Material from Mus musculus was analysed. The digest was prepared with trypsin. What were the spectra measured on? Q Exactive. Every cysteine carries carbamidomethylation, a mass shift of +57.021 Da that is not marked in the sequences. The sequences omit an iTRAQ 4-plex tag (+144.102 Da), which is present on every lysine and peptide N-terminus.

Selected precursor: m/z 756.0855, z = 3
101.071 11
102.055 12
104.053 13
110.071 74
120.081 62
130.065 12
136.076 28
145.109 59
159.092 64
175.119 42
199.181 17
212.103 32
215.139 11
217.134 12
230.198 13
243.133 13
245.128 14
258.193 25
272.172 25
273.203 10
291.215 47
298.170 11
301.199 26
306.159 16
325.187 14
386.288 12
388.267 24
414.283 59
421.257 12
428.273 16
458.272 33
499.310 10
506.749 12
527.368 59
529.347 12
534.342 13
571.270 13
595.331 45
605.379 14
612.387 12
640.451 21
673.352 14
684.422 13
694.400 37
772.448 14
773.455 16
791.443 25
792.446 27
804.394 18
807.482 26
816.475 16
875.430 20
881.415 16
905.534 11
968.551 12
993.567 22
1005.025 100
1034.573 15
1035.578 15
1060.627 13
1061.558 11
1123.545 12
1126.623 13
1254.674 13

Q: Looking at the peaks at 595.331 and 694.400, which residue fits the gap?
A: The gap comes to 99.069. The residue that fits is valine (V), residue mass 99.068.

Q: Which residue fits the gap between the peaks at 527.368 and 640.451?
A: Taking the difference yields 113.083, in agreement with leucine or isoleucine (L/I), residue mass 113.084.

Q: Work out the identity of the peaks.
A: 175.119 = y1 +R | 272.172 = y2 +P | 458.272 = y4 +SV | 595.331 = y5 +H | 298.170 = y5++ | 694.400 = y6 +V | 807.482 = y7 +L | 993.567 = y8 +W | 1254.674 = y11 +GGF | 301.199 = b2 +GV | 414.283 = b3 +L | 527.368 = b4 +L | 640.451 = b5 +L | 1126.623 = b10 | 273.203 = a2 | 386.288 = a3 | 101.071 = Imm-Q | 102.055 = Imm-E | 110.071 = Imm-H | 120.081 = Imm-F | 159.092 = Imm-W | 145.109 = whole tag

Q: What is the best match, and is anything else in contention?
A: GVLLLDQEGGFWLVHSVPR
Chance of being right: 0.99

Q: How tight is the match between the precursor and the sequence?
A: Against the calculated m/z of 756.0870, the error is -2.0 ppm.

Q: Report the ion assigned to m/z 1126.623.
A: At m/z 1126.623: b10, corresponding to the first 10 residues (GVLLLDQEGG), charge 1+.